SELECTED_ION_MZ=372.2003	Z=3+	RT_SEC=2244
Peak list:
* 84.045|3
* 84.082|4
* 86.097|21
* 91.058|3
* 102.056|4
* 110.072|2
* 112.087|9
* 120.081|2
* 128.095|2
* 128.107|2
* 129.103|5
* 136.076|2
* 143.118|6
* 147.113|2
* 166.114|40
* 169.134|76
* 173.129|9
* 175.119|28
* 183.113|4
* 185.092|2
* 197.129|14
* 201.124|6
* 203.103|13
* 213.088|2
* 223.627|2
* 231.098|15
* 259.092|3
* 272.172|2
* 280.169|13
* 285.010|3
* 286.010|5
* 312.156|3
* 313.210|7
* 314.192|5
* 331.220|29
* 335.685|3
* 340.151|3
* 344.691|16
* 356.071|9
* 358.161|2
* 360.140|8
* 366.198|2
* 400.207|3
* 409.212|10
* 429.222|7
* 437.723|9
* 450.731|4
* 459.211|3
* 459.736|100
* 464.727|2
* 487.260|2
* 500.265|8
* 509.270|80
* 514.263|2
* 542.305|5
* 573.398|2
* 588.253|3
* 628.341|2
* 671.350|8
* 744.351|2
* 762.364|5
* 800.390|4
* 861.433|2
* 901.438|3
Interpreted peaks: 175.12 = y1 +R | 331.22 = y2 +R | 166.11 = y2^2 | 223.63 = y3^2 +D | 280.17 = y4^2 +I | 344.69 = y5^2 +E | 409.21 = y6^2 +E | 459.74 = y7^2 +T | 509.27 = y8^2 +V | 197.13 = b2 +PV | 313.21 = y2-H2O | 314.19 = y2-NH3 | 429.22 = y3-NH3 | 542.31 = y4-NH3 | 671.35 = y5-NH3 | 335.69 = y5-H2O^2 | 800.39 = y6-NH3 | 400.21 = y6-H2O^2 | 901.44 = y7-NH3 | 450.73 = y7-H2O^2 | 500.27 = y8-H2O^2 | 169.13 = a2 | 366.20 = p-H2O^3 | 173.13 = VT-CO internal | 183.11 = VT-H2O internal | 201.12 = VT internal | 203.10 = TE-CO internal | 213.09 = TE-H2O internal | 231.10 = TE internal | 259.09 = EE internal | 340.15 = EID-H2O internal | 358.16 = EID internal | 360.14 = TEE internal | 459.21 = VTEE internal | 514.26 = EIDR internal | 84.05 = imm. E-H2O | 86.10 = imm. L/I | 102.06 = imm. E | 112.09 = imm. R-NH3
Interpretation: PVTEEIDRR
Estimated confidence: 99%
PTMs: none
Formula: C46H79N15O17
Calculated monoisotopic mass: 1113.5778 Da
Precursor error: +1.1 ppm
Share of listed intensity explained: 87%
Bond coverage: 8 of 8
Cleavage: one end was not made by the enzyme

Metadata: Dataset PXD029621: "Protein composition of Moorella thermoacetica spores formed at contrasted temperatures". Source species: Moorella thermoacetica ATCC 39073. Sample conditions: strain: ATCC 39073; material: spores; treatment: sporulation at 55 °C; medium: meat liver agar; extract: total spore protein extract. The peptides come from proteins digested with trypsin. Precursors were fragmented using HCD; instrument: Exactive Plus.